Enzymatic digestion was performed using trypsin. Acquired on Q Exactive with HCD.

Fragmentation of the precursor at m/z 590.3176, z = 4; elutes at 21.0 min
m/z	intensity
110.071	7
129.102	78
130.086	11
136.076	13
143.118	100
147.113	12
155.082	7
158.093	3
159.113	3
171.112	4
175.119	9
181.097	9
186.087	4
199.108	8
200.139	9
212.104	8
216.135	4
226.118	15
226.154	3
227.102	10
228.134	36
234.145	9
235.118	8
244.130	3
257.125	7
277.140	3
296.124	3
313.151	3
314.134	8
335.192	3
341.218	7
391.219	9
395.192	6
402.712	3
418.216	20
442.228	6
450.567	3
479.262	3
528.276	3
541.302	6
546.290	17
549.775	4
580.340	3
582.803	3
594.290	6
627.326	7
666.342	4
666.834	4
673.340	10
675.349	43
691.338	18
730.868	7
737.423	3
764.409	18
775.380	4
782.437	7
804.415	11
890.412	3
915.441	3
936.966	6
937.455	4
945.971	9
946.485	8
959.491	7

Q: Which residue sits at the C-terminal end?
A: K = lysine.

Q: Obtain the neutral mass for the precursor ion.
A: Using (m/z − 1.00728) × 4, the mass is 2357.241 Da.

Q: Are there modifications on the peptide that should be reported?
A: Yes, it carries carbamidomethylation on the N-terminus.

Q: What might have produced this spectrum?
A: (+57.02)-LGIKPESVQPHRPTTNPNTSK
Confidence: 85%

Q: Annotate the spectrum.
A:
110.07,imm. H
129.10,y(1)-H2O
130.09,y(1)-NH3
143.12,a(1)
147.11,y(1)
171.11,b(1)
181.10,internal PT-H2O
199.11,internal PT
200.14,a(2)
212.10,internal NP
216.14,y(2)-H2O
226.12,internal QP
226.15,b(4)-H2O^2
227.10,internal PE
228.13,b(2)
234.15,y(2)
235.12,internal PH
296.12,internal PES-H2O
313.15,internal TNP
314.13,internal PES
335.19,y(3)
341.22,b(3)
391.22,internal PHR
418.22,y(11)^3
442.23,internal KPES
450.57,y(12)^3
528.28,y(5)-H2O
546.29,y(5)
549.78,y(10)-NH3^2
666.34,y(12)-H2O^2
666.83,y(12)-NH3^2
673.34,y(18)^3
675.35,y(12)^2
730.87,y(13)-NH3^2
782.44,b(7)
936.97,y(17)-NH3^2
959.49,y(9)

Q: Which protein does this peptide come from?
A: Cysteine and glycine-rich protein 2 (CSRP2, Q16527), residues 88 to 108.